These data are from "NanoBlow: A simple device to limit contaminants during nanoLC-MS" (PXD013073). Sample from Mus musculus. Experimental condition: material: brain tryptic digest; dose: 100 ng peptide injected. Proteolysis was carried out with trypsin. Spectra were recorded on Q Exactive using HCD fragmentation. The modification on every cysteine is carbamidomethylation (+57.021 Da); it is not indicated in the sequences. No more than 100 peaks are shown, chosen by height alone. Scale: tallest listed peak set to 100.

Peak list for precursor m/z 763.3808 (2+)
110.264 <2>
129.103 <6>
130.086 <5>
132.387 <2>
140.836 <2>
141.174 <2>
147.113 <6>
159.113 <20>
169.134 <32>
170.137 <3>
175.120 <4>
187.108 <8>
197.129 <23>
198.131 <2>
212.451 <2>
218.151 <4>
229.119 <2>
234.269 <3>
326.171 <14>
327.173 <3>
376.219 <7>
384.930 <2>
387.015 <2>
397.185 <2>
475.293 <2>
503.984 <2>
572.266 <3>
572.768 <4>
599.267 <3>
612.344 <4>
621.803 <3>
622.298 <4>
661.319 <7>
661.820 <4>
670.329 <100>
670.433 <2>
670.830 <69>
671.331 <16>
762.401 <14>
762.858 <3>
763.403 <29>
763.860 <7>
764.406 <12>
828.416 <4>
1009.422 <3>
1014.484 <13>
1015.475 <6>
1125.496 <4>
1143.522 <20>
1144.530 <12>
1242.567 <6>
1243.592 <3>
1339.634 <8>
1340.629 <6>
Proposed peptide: SVPVEGESEHVSAAK
Chance of being right: 0.99
Other candidates: none
Formula: C64H104N18O25; Calculated monoisotopic mass: 1524.7420 Da; Share of listed intensity explained: 77%; Bonds covered: 10 of 14; Protein match: General vesicular transport factor p115 (Uso1, Q9Z1Z0); Location: 828-842
Fragment assignments:
ion	m/z
y1-H2O	129.103
y1-NH3	130.086
y1	147.113
a2	159.113
VP-CO internal	169.134
VP-CO internal iso1	170.137
b2	187.108
VP internal	197.129
VP internal iso1	198.131
y2	218.151
VE internal	229.119
PVE internal	326.171
PVE internal iso1	327.173
y4	376.219
y5	475.293
y11^2	572.266
PVEGES internal	599.267
y6	612.344
y12^2	621.803
y13-H2O^2	661.319
y13-H2O^2 iso1	661.820
y13^2	670.329
y13^2 iso1	670.830
y13^2 iso2	671.331
y8	828.416
y10	1014.484
y11	1143.522
y11 iso1	1144.530
y13	1339.634
y13 iso1	1340.629